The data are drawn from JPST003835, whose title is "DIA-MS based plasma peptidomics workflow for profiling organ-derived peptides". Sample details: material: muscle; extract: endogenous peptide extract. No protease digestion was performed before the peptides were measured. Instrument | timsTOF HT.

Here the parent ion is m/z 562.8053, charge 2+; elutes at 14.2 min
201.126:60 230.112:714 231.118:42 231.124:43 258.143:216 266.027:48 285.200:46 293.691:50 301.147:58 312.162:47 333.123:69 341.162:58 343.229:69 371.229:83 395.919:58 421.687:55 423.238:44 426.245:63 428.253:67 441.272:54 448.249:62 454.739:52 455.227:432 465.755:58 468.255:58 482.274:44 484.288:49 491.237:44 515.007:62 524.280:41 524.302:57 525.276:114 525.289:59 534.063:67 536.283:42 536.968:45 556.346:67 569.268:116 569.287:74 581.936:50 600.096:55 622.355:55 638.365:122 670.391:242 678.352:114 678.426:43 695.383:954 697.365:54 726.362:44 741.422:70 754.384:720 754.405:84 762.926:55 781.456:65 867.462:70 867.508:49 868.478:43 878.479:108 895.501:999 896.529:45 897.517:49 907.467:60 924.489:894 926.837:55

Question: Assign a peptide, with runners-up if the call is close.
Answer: SIGLGKNPGAPN
Match confidence: 99%

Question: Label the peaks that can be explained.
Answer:
895.501,b10
924.489,y10
754.384,y8
230.112,y2
455.227,y5
670.391,b7
258.143,b3
569.268,y6
878.479,b10-NH3
371.229,b4
867.462,y9
428.253,b5
556.346,b6
448.249,b10^2
201.126,b2
907.467,y10-NH3
301.147,y3
697.365,y7
867.508,a10
231.118,y2 iso1

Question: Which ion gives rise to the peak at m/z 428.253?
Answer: m/z: 428.253 | Ion: b5 | Description: the first 5 residues (SIGLG), charge 1+

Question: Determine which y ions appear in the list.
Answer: y2, y3, y5, y6, y7, y8, y9 and y10.

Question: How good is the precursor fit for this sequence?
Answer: Expected m/z 562.8066; deviation -2.2 ppm.

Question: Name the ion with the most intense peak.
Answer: That's b10 at m/z 895.501, in other words the first 10 residues (SIGLGKNPGA), charge 1+.